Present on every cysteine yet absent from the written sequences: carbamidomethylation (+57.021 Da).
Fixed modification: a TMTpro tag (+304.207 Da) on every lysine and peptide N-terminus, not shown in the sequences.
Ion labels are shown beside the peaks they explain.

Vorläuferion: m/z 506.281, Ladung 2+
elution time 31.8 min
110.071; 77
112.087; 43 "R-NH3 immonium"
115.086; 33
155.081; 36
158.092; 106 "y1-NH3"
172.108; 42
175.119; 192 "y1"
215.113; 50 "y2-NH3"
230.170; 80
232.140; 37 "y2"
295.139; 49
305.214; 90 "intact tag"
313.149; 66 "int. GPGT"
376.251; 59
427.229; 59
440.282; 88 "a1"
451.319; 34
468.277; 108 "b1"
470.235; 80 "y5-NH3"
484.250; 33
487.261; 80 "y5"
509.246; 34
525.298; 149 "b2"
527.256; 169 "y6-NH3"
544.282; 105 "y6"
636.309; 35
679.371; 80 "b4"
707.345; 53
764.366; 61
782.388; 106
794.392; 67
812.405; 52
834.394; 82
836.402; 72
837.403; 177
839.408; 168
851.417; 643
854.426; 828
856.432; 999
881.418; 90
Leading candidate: YGPGTGR 98%
Modifications: only the fixed ones | Elemental formula: C38[13C]7H71N11[15N]2O13 | Explained intensity: 27% | Protein match: Lysyl oxidase homolog 3 (Loxl3, Q9Z175) | Residues the ladder does not order: P3-G4

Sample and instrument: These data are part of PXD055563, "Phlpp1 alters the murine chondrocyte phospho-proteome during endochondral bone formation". Sample: Mus musculus. Conditions of this sample: material: chondrocytes; extract: total protein (unenriched); fraction: 12. Enzyme: trypsin. The peptides were measured on Orbitrap Fusion Lumos.